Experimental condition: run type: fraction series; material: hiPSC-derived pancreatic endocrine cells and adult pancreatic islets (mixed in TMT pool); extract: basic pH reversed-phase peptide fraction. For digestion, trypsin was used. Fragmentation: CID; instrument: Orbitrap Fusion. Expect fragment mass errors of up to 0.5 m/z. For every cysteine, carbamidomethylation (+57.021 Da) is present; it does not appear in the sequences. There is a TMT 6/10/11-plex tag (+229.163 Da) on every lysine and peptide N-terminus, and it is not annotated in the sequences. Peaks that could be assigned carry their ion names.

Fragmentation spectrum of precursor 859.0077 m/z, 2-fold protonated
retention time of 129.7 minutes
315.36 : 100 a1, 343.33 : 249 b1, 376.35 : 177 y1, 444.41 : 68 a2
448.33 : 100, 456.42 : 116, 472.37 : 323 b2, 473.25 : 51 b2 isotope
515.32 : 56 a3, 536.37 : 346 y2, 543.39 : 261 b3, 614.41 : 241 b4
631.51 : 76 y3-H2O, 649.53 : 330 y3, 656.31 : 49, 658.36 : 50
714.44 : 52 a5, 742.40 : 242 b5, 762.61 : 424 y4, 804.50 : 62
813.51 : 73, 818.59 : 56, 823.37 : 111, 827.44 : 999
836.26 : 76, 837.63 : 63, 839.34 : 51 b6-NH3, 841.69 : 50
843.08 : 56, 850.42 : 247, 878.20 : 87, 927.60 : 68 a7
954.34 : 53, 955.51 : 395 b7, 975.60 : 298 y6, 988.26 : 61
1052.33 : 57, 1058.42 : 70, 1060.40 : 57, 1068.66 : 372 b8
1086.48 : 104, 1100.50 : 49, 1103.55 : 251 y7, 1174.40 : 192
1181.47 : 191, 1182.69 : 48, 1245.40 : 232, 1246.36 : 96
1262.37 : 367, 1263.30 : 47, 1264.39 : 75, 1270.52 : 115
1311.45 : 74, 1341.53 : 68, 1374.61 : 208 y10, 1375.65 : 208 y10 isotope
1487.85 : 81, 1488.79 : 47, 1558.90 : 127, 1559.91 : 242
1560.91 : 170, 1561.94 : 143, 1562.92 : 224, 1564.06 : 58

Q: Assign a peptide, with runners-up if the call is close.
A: LEAAQNVLLCK (confident)

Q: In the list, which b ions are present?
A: b1, b2, b3, b4, b5, b7 and b8.

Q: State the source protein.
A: Mediator of RNA polymerase II transcription subunit 17 (MED17, Q9NVC6), residues 295 to 305.

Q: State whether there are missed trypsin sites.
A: No site was missed.